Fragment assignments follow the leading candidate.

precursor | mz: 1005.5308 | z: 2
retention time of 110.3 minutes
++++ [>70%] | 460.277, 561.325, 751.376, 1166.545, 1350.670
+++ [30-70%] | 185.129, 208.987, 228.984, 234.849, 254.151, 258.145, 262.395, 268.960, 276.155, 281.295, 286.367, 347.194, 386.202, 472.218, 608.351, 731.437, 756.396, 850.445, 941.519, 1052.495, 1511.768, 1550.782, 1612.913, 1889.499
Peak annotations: [(276.155, "y2 +EK"), (347.194, "y3 +A"), (460.277, "y4 +L"), (561.325, "y5 +T"), (731.437, "y7 +AV"), (1511.768, "y15"), (756.396, "y15^2+"), (751.376, "b7"), (850.445, "b8 +V"), (1052.495, "b10 +SD"), (1166.545, "b12 +GG"), (1350.670, "b14 +LA"), (1550.782, "b16 +VT"), (258.145, "y2-H2O"), (941.519, "y10-NH3"), (185.129, "int LA"), (386.202, "int INSA")]
Sequence: LINSAHDVSDGGLAVTLAEK, 99%
Chemical formula: C86H144N24O31
Precursor mass error: +2.0 ppm
Bond coverage: 11 of 19
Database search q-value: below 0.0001
Source protein: Phosphoribosylformylglycinamidine synthase subunit PurL (purL, Q8KD17)
Neutral mass: 2009.047 Da
Stretches of unproven order: L1-A5, H6-D7, S9-D10, E19-K20

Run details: The biological material was derived from Chlorobaculum tepidum TLS. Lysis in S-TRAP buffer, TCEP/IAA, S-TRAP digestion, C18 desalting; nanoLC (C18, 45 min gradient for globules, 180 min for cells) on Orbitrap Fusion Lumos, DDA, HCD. Proteins were proteolysed with trypsin. Fragmentation method: HCD.